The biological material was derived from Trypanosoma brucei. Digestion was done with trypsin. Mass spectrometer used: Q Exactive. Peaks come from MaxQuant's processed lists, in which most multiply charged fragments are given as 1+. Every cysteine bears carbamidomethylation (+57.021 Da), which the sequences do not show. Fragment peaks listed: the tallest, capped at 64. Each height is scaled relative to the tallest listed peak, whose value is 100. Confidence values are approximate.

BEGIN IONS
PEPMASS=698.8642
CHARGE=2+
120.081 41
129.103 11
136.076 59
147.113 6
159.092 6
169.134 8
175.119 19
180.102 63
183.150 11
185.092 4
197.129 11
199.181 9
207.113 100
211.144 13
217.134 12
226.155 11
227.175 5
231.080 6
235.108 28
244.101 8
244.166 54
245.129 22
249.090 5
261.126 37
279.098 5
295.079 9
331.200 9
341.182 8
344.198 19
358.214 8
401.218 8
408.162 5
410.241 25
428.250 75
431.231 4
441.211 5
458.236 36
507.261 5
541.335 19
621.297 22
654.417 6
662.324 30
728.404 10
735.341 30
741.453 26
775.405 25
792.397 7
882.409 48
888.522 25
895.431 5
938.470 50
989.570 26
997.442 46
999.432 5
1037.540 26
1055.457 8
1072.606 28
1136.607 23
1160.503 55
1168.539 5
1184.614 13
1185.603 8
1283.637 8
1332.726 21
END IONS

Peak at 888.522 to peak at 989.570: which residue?
The gap equals 101.048 and corresponds to threonine (T), which has a residue mass of 101.048.

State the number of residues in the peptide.
It has 12 residues.

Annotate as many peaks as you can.
147.113 is y1, 244.166 is y2, 331.200 is y3, 428.250 is y4, 541.335 is y5, 654.417 is y6, 741.453 is y7, 888.522 is y8, 989.570 is y9, 1136.607 is y10, 1283.637 is y11, 261.126 is b2, 408.162 is b3, 129.103 is y1-H2O, 226.155 is y2-H2O, 410.241 is y4-H2O, 1072.606 is y10-CH4SO, 197.129 is b2-CH4SO, 792.397 is b7-CH4SO, 120.081 is immonium F

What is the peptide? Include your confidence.
IM[+15.9949]M[+15.9949]TFSIIPSPK - 0.99

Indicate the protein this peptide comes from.
Tubulin beta chain (TB927.1.2330, Q4GYY6), residues 163 to 174.

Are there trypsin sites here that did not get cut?
Zero.

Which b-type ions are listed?
b2 and b3.

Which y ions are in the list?
y1, y2, y3, y4, y5, y6, y7, y8, y9, y10 and y11.